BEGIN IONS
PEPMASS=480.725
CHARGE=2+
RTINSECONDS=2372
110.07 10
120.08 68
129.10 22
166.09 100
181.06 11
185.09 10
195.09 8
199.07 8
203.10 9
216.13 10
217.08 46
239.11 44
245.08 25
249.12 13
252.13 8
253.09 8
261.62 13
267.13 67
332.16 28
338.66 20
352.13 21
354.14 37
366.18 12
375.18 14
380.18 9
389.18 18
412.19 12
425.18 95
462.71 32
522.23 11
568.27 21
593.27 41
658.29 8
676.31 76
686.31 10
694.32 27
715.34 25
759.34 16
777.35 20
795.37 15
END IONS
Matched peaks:
166.09	y1
267.13	y2
239.11	b2
354.14	b3
425.18	b4
522.23	b5
261.62	b5++
593.27	b6
694.32	b7
795.37	b8
249.12	y2-H2O
676.31	b7-H2O
338.66	b7-H2O++
777.35	b8-H2O
389.18	b8-H2O++
185.09	internal TT-H2O
203.10	internal TT
253.09	internal HD
110.07	imm. H
120.08	imm. F
First choice: THDAPATTF
P(correct): 99%
Modifications: none
Molecular formula: C42H61N11O15
Share of listed intensity explained: 67%
Species: Homo sapiens
Residues the ladder does not order: T1-H2

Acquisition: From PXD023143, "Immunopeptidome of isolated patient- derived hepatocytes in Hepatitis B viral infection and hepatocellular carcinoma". The sample was obtained from Homo sapiens. Recorded for this sample: extract: HLA-I bound peptides (immunoprecipitation). Protease digestion: not performed. The measurements used Orbitrap Fusion Lumos as the mass spectrometer and HCD for fragmentation.